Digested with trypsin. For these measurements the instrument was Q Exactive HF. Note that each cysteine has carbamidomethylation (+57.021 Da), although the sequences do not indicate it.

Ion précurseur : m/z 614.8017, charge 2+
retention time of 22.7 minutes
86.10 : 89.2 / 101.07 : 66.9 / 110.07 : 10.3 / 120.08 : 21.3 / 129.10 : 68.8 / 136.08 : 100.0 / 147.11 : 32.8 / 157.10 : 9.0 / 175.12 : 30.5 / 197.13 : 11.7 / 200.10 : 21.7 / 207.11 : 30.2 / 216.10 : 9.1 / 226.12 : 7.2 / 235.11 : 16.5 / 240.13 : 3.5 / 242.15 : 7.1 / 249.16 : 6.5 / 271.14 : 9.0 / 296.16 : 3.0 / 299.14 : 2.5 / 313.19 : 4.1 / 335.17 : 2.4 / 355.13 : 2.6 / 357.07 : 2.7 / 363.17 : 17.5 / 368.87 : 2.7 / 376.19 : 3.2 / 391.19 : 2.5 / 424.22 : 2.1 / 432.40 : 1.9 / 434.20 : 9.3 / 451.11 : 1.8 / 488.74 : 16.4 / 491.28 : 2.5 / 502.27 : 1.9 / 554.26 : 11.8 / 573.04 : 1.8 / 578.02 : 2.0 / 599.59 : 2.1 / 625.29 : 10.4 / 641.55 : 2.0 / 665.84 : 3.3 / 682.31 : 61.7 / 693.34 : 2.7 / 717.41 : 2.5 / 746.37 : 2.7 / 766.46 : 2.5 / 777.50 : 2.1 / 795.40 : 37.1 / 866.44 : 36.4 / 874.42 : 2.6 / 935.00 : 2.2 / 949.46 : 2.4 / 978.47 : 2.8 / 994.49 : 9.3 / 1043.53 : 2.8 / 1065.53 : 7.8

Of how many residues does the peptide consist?
A total of 11 residues.

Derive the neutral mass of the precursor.
(m/z − 1.00728) × 2 = 1227.589 Da.

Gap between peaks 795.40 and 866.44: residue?
Spacing 71.04 -> alanine (A), residue mass 71.04.

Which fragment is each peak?
L/I immonium at 86.10; Q immonium at 101.07; Y immonium at 136.08; y1+ at 175.12; int(AQ) at 200.10; a2+ at 207.11; b2+ at 235.11; int(ALG) at 242.15; int(AQA) at 271.14; int(QAL) at 313.19; a3+ at 335.17; b3+ at 363.17; y3+ at 391.19; b4+ at 434.20; y9-H2O++ at 488.74; y4+ at 554.26; y5+ at 625.29; y6+ at 682.31; y7+ at 795.40; y8+ at 866.44; y9+ at 994.49; y10+ at 1065.53

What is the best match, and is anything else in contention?
YAQALGAYSER 99%

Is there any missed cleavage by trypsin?
There are none.

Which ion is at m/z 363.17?
m/z 363.17 represents b3+, namely the first 3 residues (YAQ), charge 1+.

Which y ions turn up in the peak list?
y1, y3, y4, y5, y6, y7, y8, y9 and y10.